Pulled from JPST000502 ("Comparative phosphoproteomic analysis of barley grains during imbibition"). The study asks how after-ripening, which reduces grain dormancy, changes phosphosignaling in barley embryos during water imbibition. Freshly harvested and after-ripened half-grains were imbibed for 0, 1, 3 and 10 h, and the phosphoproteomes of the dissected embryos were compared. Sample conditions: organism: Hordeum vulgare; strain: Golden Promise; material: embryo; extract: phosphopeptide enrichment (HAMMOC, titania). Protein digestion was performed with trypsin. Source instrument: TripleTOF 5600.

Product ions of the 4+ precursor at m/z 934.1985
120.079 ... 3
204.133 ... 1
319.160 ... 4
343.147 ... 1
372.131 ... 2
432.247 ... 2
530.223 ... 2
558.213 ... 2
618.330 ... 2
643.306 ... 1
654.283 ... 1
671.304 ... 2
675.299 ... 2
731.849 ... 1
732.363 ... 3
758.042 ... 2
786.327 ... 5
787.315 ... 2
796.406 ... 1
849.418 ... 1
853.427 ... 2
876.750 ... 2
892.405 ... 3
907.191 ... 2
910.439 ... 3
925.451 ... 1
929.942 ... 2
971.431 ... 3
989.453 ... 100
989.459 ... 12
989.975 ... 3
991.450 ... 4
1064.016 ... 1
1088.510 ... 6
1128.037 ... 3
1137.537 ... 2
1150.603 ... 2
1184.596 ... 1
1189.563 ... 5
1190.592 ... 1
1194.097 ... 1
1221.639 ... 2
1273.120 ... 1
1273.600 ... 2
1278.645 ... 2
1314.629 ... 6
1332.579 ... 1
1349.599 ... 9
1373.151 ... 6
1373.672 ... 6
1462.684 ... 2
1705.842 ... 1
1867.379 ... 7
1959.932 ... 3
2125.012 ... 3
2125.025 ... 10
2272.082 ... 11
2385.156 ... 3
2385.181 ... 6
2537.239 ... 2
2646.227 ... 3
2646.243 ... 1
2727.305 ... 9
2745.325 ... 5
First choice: HTKPGILSMANAGPNTN[Deamidated]GSQFFIC[Carbamidomethyl]TVPC[Carbamidomethyl]NWLDGK
Chance of being right: 0.65
Also possible: HTKPGILSMANAGPN[Deamidated]TNGSQFFIC[Carbamidomethyl]TVPC[Carbamidomethyl]NWLDGK - 0.35
Measured neutral mass: 3732.765 Da
Peak assignments for the leading candidate:
Imm-F 120.079
y(2) 204.133
y(3) 319.160
internal-PC[Carbamidomethyl]N 372.131
y(4) 432.247
internal-PC[Carbamidomethyl]NW 558.213
y(5) 618.330
y(11) 2+ 675.299
y(12) 2+ 731.849
y(6) 732.363
b(22) 3+ 758.042
internal-PC[Carbamidomethyl]NWLD 786.327
b(17) 2+ 853.427
y(7) 892.405
b(19) 2+ 925.451
precursor-NH3 4+ 929.942
y(8)-H2O 971.431
y(8) 989.453
b(20) 2+ 989.459
y(9) 1088.510
b(22)-NH3 2+ 1128.037
b(11) 1150.603
b(23)-NH3 2+ 1184.596
y(10) 1189.563
b(12) 1221.639
b(24) 2+ 1273.120
b(13) 1278.645
b(25)-H2O 2+ 1314.629
y(11)-NH3 1332.579
y(11) 1349.599
b(26) 2+ 1373.151
y(12) 1462.684
b(17) 1705.842
precursor 2+ 1867.379
b(20)-H2O 1959.932
b(21) 2125.012
b(22) 2272.082
b(23) 2385.156
b(25) 2646.243
b(26)-H2O 2727.305
b(26) 2745.325